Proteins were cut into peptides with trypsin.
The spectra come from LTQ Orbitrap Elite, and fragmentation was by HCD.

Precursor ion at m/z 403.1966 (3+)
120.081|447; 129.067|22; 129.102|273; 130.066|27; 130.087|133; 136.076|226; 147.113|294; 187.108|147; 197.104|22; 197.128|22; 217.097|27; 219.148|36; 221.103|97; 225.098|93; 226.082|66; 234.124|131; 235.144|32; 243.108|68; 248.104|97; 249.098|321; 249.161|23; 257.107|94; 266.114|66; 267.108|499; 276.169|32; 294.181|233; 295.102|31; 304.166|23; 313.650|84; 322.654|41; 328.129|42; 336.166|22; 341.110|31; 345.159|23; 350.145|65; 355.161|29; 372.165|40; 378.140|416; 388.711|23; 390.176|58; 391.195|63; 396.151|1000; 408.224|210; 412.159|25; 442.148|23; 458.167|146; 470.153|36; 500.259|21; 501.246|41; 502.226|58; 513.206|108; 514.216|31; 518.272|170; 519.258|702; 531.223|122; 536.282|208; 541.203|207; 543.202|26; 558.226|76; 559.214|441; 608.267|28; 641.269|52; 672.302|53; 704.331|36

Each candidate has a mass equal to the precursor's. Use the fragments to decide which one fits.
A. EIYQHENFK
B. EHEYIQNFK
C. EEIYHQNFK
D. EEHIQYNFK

Candidate B. Totals of matched b and y ions: 4 for A, 8 for B, 5 for C and 4 for D.

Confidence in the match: confident, 99%
Fragment assignments: immonium F 120.08; y1-H2O 129.10; y1-NH3 130.09; immonium Y 136.08; y1 147.11; int. QN 243.11; b2-H2O 249.10; b2 267.11; y2-H2O 276.17; y2 294.18; b3-H2O 378.14; int. QNF 390.18; y3-NH3 391.20; b3 396.15; y3 408.22; y4-H2O 518.27; y4-NH3 519.26; a4 531.22; y4 536.28; b4-H2O 541.20; b4 559.21; b5 672.30